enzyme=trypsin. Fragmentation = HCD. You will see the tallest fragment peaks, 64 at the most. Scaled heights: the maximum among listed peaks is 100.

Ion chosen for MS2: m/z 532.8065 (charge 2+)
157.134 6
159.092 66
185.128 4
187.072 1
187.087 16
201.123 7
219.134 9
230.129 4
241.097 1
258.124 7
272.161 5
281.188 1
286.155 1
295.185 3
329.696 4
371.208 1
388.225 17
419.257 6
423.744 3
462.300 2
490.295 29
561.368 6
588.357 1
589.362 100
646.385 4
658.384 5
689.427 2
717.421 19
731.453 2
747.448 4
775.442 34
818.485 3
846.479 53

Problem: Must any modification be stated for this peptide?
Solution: Yes, the following: a TMTpro tag on the N-terminus.

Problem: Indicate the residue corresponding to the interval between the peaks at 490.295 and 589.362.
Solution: A difference of 99.067 is observed; it matches valine (V), residue mass 99.068.

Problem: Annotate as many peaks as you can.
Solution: y2+ +LS = 219.134; b1+ +[TMTpro]-N = 419.257; b2+ +A = 490.295; b3+ +V = 589.362; b4+ +W = 775.442; b5+ +A = 846.479; y2-H2O+ = 201.123; y3-H2O+ = 272.161; a2+ = 462.300; a3+ = 561.368; a4+ = 747.448; a5+ = 818.485; int. AL-CO = 157.134; int. AL = 185.128; int. WA-CO = 230.129; int. WA = 258.124; int. VW = 286.155; int. WAL = 371.208; Imm-W = 159.092

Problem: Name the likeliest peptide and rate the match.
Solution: [TMTpro]-NAVWALS - 98%

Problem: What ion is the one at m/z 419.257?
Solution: Assignment for m/z 419.257: b1+, i.e. the first residue (N), charge 1+.

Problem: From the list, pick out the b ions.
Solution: b1, b2, b3, b4 and b5.